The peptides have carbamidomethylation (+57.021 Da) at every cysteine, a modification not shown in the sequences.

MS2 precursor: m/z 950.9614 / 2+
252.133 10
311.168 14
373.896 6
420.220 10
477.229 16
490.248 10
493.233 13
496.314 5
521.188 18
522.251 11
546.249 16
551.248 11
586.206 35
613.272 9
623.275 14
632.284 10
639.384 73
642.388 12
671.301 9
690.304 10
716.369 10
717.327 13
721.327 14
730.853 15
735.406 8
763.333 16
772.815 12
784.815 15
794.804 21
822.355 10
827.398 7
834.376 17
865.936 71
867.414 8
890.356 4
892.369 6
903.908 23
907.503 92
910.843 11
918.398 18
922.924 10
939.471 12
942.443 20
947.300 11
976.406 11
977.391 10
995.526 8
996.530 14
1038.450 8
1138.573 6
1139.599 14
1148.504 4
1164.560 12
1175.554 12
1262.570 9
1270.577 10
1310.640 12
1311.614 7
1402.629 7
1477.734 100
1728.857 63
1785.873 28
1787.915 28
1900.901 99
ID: DGPPGPAGNSGSPGNPGIAGPK
Confidence: high
Modified residues: none | Elemental formula: C80H125N25O29 | Theoretical neutral mass: 1899.9075 Da | Backbone bonds with an ion: 7 of 21 | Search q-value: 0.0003 | Observed mass: 1899.908 Da | Order taken from the database: P3-G5, P6-N9, S10-S12, P13-G14, P16-K22
Identified fragments:
639.384: y7
907.503: y10 +PGN
1138.573: y13 +SGS
1477.734: y17
1728.857: y20 +PPG
1785.873: y21 +G
763.333: b9
1148.504: b14
730.853: y17-NH3²⁺
890.356: b11-NH3
976.406: b12-H2O
977.391: b12-NH3
942.443: precursor-NH3²⁺
1900.901: precursor
252.133: int(GPP)
420.220: int(PPGPA)

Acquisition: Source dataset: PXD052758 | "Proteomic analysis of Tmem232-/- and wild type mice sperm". Sample source (organism): Mus musculus. Sample details: material: sperm from caudal epididymis; time: 8 weeks old; multiplexed genotypes: Tmem232 knockout and wild type. The digestion used trypsin. These spectra were measured on timsTOF Pro. Peaks come from MaxQuant's processed lists, in which most multiply charged fragments are given as 1+.